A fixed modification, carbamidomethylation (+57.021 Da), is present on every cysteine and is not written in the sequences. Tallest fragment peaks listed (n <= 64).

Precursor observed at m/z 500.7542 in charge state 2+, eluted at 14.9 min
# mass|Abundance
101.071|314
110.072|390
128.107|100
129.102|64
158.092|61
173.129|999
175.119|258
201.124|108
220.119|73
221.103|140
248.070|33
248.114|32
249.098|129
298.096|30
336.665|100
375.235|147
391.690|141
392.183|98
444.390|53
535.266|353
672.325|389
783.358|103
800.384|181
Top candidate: SIQHCSIR (near certain)
Molecular formula: C40H69N15O13S
Matched intensity: 86%
Cleavages seen: 5 of 7
Organism: Mus musculus
Precursor neutral mass: 999.494 Da
Order not fixed by the main ion series: S1-I2, S6-I7
Peak labels: 175.119: y1+, 375.235: y3+, 535.266: y4+, 672.325: y5+, 336.665: y5++, 800.384: y6+, 201.124: b2+, 158.092: y1-NH3+, 783.358: y6-NH3+, 391.690: y6-H2O++, 392.183: y6-NH3++, 173.129: a2+, 248.070: CS internal, 298.096: HC internal, 101.071: imm Q, 110.072: imm H

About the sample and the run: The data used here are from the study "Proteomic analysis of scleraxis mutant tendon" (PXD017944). Biological source: Mus musculus. Experimental condition: material: plantaris tendon; genotype: scleraxis mutant; treatment: mechanical overload; time: 7 days overload; extract: 4 M guanidine-HCl soluble fraction. Protein digestion was performed with trypsin. Instrument: Q Exactive.